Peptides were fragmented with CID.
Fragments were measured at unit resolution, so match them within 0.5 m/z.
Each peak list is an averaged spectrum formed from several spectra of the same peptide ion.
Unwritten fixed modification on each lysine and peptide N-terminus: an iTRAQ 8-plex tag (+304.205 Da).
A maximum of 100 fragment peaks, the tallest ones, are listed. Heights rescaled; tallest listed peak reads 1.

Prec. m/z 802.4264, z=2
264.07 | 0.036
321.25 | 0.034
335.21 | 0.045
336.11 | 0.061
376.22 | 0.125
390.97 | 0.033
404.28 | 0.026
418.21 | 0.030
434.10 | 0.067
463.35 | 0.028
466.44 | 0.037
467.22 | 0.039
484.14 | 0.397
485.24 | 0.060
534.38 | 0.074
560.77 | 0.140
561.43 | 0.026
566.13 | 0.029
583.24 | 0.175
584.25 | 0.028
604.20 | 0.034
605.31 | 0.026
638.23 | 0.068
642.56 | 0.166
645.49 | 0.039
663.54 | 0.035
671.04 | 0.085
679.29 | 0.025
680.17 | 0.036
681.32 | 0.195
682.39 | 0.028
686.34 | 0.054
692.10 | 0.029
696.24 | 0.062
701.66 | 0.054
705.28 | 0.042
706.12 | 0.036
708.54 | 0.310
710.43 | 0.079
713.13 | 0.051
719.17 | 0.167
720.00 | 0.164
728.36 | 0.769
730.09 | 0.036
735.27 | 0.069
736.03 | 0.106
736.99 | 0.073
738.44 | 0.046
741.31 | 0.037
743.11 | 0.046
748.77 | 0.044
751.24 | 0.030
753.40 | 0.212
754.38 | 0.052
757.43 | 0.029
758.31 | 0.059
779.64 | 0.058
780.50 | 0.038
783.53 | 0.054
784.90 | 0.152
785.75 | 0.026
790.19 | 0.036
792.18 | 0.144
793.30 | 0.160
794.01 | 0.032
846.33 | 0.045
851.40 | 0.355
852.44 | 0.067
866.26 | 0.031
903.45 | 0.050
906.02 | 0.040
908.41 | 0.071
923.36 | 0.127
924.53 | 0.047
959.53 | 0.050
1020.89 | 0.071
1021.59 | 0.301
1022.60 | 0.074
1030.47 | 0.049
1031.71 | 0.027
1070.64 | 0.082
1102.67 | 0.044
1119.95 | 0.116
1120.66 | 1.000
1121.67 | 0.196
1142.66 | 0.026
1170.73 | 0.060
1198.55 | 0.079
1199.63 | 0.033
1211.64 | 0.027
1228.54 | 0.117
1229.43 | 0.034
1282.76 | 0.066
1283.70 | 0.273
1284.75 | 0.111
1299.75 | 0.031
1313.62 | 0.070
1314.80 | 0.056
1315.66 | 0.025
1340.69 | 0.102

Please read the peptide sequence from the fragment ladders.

A neutral mass of 1602.838 Da follows from the precursor at m/z 802.4264 with charge 2+.

y series, C-terminal end first, starting from the mass of water plus a proton (19.018):
y2 264.07: +245.05 = a mass that would fit M + N
y4 484.14: +220.07 = a mass that would fit G + Y
y5 583.24: +99.10 = V
y6 696.24: +113.00 = L/I
y7 753.40: +57.16 = G
y9 923.36: +169.96 = a mass that would fit A + V, or G + L/I
y10 1070.64: +147.28 = F
y12 1228.54: +157.90 = a mass that would fit A + S, or G + T
Gap between the last y ion and the whole peptide (MH+): 375.31 = A with the terminal +304.21

b series from the N-terminal end, starting value H+ (1.007):
b1 376.22: +375.21 = A with the terminal +304.21
b2 463.35: +87.13 = S
b3 534.38: +71.03 = A
b4 681.32: +146.94 = F
b5 738.44: +57.12 = G
b6 851.40: +112.96 = L/I
b7 908.41: +57.01 = G
b8 1021.59: +113.18 = L/I
b9 1120.66: +99.07 = V
b10 1283.70: +163.04 = Y
b11 1340.69: +56.99 = G
Gap between the last b ion and the whole peptide (MH+, less water): 245.14 = a mass that would fit M + N

The steps fix ASAFGLGLVYG{245.05}, where a mass stands for residues that they leave open. Any L could be I.

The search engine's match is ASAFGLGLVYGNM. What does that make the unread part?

The gap of 245.05 is NM, calculated 245.083.
The whole peptide comes to 1602.838 Da, against 1602.838 measured.

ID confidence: 99%
Annotated peaks: {"264.07": "y2", "376.22": "b1", "463.35": "b2", "467.22": "y4-NH3", "484.14": "y4", "485.24": "y4 M+1", "534.38": "b3", "583.24": "y5", "584.25": "y5 M+1", "679.29": "y6-NH3", "681.32": "b4", "682.39": "b4 M+1", "696.24": "y6", "710.43": "a5", "735.27": "y7-H2O", "738.44": "b5", "753.40": "y7", "754.38": "y7 M+1", "793.30": "p-H2O²⁺", "851.40": "b6", "852.44": "b6 M+1", "908.41": "b7", "923.36": "y9", "924.53": "y9 M+1", "1021.59": "b8", "1022.60": "b8 M+1", "1070.64": "y10", "1102.67": "b9-H2O", "1120.66": "b9", "1121.67": "b9 M+1", "1228.54": "y12", "1229.43": "y12 M+1", "1283.70": "b10", "1284.75": "b10 M+1", "1340.69": "b11"}